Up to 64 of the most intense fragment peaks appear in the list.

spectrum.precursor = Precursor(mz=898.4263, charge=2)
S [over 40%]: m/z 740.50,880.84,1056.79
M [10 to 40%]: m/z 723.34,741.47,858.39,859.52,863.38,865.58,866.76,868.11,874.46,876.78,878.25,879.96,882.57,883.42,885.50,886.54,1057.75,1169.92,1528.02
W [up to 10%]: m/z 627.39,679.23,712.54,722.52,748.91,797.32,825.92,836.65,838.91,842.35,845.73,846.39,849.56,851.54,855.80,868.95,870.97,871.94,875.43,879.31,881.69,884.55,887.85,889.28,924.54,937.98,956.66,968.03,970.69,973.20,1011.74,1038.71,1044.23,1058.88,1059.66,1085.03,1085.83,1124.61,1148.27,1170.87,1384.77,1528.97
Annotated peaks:
627.39	b5
712.54	a6
722.52	b6-H2O
723.34	b6-NH3
740.50	b6
741.47	b6 isotope
1038.71	y12-H2O
1056.79	y12
1057.75	y12 isotope
1169.92	y13
1170.87	y13 isotope
1384.77	b14
1528.02	y16
1528.97	y16 isotope
Proposed sequence: MHNEDIPTGGAFGGPPAK (probable, 90%)
Modifications: none
Molecular formula: C78H118N22O25S
Precursor error: +1.2 ppm
Matched intensity: 37%
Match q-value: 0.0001
Neutral mass: 1794.838 Da
Residues whose order the peaks leave open: M1-H2, N3-D5, P7-G14, P15-K18

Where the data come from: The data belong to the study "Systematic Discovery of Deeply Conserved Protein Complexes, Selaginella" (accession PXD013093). The sample was obtained from Selaginella moellendorffii. Sample details: run type: fraction series; material: green tissue; extract: native protein extract, size exclusion chromatography; fraction: SEC fraction 26. Digestion enzyme: trypsin. The experiment used Orbitrap Fusion Lumos as its mass spectrometer. Fragment tolerance: 0.5 m/z.